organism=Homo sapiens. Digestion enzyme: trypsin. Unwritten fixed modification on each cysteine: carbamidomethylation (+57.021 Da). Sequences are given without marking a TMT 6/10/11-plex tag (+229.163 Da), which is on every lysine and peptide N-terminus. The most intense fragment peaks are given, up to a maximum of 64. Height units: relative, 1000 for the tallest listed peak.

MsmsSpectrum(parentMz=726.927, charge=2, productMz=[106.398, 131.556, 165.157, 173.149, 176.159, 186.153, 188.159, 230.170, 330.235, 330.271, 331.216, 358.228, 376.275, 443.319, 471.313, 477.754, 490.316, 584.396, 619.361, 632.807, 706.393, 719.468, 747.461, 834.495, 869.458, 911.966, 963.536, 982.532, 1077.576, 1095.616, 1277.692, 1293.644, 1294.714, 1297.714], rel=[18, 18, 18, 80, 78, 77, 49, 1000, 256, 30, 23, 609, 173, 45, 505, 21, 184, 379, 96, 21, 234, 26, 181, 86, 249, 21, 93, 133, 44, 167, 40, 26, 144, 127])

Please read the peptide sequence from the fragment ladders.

The precursor appears at m/z 726.927 with charge 2+; its neutral mass is 1451.839 Da.

y ladder as read from the C-terminus, with water plus a proton (19.018) as the base:
y1 376.275: +357.257 = K(+229.16)
y2 490.316: +114.041 = N
y3 619.361: +129.045 = E
y4 706.393: +87.032 = S
y5 869.458: +163.065 = Y
y6 982.532: +113.074 = L/I
y7 1095.616: +113.084 = L/I
Delta mass, final y ion to intact peptide (MH+): 357.23 = Q with the terminal +229.16

b series from the N-terminal end, starting value H+ (1.007):
b1 358.228: +357.221 = Q with the terminal +229.16
b2 471.313: +113.085 = L/I
b3 584.396: +113.083 = L/I
b4 747.461: +163.065 = Y
b5 834.495: +87.034 = S
b6 963.536: +129.041 = E
b7 1077.576: +114.040 = N
Step from the final b ion to the whole peptide (MH+ - H2O): 357.26 = K(+229.16)

The peptide that matches is QLLYSENK, with a calculated mass of 1451.839 Da. The ladders do not distinguish L from I.

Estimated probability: 99%
Assigned peaks: [(230.170, "intact tag"), (330.235, "a1"), (358.228, "b1"), (376.275, "y1"), (443.319, "a2"), (471.313, "b2"), (490.316, "y2"), (584.396, "b3"), (619.361, "y3"), (706.393, "y4"), (719.468, "a4"), (747.461, "b4"), (834.495, "b5"), (869.458, "y5"), (963.536, "b6"), (982.532, "y6"), (1077.576, "b7"), (1095.616, "y7")]